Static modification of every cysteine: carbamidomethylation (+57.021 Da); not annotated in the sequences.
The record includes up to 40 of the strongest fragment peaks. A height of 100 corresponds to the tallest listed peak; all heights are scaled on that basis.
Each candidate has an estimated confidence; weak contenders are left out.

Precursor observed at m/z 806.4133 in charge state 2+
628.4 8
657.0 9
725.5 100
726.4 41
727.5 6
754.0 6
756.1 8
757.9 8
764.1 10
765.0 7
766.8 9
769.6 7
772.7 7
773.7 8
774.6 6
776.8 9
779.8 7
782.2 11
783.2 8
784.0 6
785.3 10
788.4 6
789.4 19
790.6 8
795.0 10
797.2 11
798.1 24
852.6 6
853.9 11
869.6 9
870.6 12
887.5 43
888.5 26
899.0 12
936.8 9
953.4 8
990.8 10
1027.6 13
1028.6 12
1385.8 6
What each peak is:
y_6: 628.4
y_7 +P: 725.5
y_10 +SSQ: 1027.6
b_8: 887.5
b_8-H2O: 869.6
b_8-NH3: 870.6
y_7 isotope: 726.4
b_8 isotope: 888.5
Top candidate: KVDLESSQPPQQGAK
Match probability: 90%
Also possible: -
Mods: none
Molecular formula: C68H114N20O25
Calculated monoisotopic mass: 1610.8264 Da
Precursor mass error: -8.9 ppm
Intensity explained: 46%
Bonds covered: 3 of 14
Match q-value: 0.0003
Order taken from the database: K1-E5, S6-Q8, P10-K15

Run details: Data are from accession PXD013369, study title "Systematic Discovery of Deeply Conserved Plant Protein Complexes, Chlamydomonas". Sample source (organism): Chlamydomonas reinhardtii. Experimental condition: run type: fraction series; strain: UTEX 2337 (cell wall-less); material: whole cells; extract: nuclear extract (CelLytic PN kit); method: size exclusion fractionation (BioSep-SEC-s4000), Orbitrap Fusion; fraction: 34. Protease used: trypsin. The fragment scans are low resolution (about ±0.5 m/z).